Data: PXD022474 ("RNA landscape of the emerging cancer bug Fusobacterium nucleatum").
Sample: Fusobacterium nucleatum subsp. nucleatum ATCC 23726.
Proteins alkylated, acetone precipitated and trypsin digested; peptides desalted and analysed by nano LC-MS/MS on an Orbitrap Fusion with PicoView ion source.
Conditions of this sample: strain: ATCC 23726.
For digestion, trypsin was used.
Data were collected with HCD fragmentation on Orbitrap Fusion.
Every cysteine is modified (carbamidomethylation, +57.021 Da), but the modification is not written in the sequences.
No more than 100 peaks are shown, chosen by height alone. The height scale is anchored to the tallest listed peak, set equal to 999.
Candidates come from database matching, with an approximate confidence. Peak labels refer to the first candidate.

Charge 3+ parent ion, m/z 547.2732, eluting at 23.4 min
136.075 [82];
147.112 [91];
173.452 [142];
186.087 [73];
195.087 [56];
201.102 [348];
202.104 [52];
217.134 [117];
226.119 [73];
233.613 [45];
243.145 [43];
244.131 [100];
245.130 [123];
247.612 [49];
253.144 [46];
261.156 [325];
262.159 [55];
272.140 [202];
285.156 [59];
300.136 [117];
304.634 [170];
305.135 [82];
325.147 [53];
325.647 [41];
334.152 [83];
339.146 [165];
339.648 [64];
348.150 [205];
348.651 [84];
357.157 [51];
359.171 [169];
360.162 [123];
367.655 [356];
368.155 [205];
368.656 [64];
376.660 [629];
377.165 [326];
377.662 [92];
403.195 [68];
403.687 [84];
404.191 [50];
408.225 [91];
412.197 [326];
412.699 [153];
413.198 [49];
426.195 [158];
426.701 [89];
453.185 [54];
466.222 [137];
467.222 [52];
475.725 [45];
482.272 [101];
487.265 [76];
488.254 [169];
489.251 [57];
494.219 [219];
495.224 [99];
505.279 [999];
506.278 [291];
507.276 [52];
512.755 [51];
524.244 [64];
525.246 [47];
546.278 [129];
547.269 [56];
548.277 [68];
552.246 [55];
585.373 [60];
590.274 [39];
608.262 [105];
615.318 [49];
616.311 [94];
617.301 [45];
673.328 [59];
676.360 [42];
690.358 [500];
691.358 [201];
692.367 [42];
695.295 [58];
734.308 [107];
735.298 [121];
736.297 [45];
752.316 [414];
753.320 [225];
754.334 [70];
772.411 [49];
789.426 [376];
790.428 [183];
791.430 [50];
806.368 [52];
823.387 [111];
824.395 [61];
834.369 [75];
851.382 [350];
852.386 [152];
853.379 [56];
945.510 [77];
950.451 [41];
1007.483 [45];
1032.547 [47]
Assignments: y1 +K 147.112 | y2 +N 261.156 | y3 +F 408.225 | y4 +P 505.279 | y4 2+ 253.144 | y6 +GQ 690.358 | y7 +V 789.426 | y9 +GV 945.510 | y10 +S 1032.547 | b2 +(+42.01)-WA 300.136 | b3 +G 357.157 | b4 +H 494.219 | b4 2+ 247.612 | b5 +N 608.262 | b5 2+ 304.634 | b6 +S 695.295 | b6 2+ 348.150 | b7 +G 752.316 | b7 2+ 376.660 | b8 +V 851.382 | b8 2+ 426.195 | b9 +V 950.451 | b9 2+ 475.725 | b10 +G 1007.483 | y2-H2O 243.145 | y2-NH3 244.131 | y4-H2O 487.265 | y4-NH3 488.254 | y5-NH3 616.311 | y6-NH3 673.328 | y7-NH3 772.411 | b3-H2O 339.146 | b7-H2O 734.308 | b7-NH3 735.298 | b7-H2O 2+ 367.655 | b8-NH3 834.369 | a1 201.102 | a2 272.140 | a4 466.222 | a8 823.387 | p 3+ 547.269 | GQ internal 186.087 | GH internal 195.087 | PF-CO internal 217.134 | QP internal 226.119 | PF internal 245.130 | VGQ internal 285.156 | PFN internal 359.171 | a1 13C 202.104 | y2 13C 262.159 | b5 2+ 13C 305.135 | b6 2+ 13C 348.651 | b7-H2O 2+ 13C 368.155 | b7-H2O 2+ 13C2 368.656 | b7 2+ 13C 377.165 | b8 2+ 13C 426.701 | a4 13C 467.222 | b4 13C 495.224 | y6 13C 691.358 | y6 13C2 692.367 | b7-NH3 13C 736.297 | b7 13C 753.320 | y7 13C 790.428 | y7 13C2 791.430 | a8 13C 824.395 | b8 13C 852.386
Proposed peptide: (+42.01)-WAGHNSGVVGQPFNK, probability 0.90
PTMs: acetylation on the N-terminus; Elemental formula: C74H106N22O21; Theoretical neutral mass: 1638.7903 Da; Backbone bonds with an ion: 13 of 14